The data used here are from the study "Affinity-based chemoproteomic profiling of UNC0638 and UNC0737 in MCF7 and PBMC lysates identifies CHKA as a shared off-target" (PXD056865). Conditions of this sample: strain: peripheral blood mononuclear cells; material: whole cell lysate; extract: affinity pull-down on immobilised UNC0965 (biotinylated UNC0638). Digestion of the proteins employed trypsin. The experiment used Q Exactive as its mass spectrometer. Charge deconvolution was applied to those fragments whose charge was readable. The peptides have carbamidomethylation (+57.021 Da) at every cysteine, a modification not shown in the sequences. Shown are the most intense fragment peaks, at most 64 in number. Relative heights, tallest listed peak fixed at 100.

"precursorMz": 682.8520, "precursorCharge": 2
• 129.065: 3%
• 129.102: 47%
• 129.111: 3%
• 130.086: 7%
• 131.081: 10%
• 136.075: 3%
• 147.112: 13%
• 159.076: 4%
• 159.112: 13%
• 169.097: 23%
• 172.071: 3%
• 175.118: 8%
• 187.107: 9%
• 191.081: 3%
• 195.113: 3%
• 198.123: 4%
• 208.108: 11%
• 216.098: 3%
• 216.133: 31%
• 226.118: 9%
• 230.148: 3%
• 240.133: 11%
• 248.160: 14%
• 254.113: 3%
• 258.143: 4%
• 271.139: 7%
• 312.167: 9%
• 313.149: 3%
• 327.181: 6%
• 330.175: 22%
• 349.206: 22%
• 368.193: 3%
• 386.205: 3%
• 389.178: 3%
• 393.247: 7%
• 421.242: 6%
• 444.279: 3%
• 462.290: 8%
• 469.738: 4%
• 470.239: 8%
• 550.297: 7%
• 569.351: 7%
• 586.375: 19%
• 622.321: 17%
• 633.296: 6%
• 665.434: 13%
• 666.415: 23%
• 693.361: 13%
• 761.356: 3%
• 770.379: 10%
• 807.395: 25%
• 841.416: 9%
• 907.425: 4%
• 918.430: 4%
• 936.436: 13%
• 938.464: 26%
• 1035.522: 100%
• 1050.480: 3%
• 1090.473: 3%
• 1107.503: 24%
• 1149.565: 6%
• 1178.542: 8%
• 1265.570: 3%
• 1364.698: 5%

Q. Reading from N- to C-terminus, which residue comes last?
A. Residue: lysine (K).

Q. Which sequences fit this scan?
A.
1. SKNPPAGYFQQK - 0.99

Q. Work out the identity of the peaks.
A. 147.112 = y1+; 550.297 = y4+; 770.379 = y6+; 841.416 = y7+; 938.464 = y8+; 469.738 = y8++; 1035.522 = y9+; 1149.565 = y10+; 216.133 = b2+; 330.175 = b3+; 129.102 = y1-H2O+; 130.086 = y1-NH3+; 258.143 = y2-NH3+; 386.205 = y3-NH3+; 198.123 = b2-H2O+; 312.167 = b3-H2O+; 313.149 = b3-NH3+; 1364.698 = p+; 226.118 = internal PAG; 389.178 = internal PAGY; 633.296 = internal PPAGYF; 136.075 = imm(Y)